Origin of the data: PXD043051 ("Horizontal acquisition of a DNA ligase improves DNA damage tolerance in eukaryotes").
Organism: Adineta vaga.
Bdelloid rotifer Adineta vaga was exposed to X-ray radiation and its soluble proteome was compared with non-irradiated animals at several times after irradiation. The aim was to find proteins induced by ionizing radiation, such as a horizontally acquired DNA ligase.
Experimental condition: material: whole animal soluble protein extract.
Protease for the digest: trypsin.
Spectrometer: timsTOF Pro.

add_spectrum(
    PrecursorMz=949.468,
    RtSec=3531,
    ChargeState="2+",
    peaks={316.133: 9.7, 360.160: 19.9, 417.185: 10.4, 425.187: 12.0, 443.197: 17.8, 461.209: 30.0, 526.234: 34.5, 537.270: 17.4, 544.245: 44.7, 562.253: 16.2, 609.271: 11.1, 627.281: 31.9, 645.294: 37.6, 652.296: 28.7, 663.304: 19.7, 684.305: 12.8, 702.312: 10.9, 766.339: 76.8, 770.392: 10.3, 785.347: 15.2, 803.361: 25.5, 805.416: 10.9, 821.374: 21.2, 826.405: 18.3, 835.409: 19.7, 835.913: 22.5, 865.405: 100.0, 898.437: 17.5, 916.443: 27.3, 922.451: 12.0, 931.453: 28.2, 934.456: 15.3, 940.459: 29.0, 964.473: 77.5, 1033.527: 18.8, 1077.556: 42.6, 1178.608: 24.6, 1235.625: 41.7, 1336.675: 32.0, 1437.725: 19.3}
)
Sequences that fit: unidentified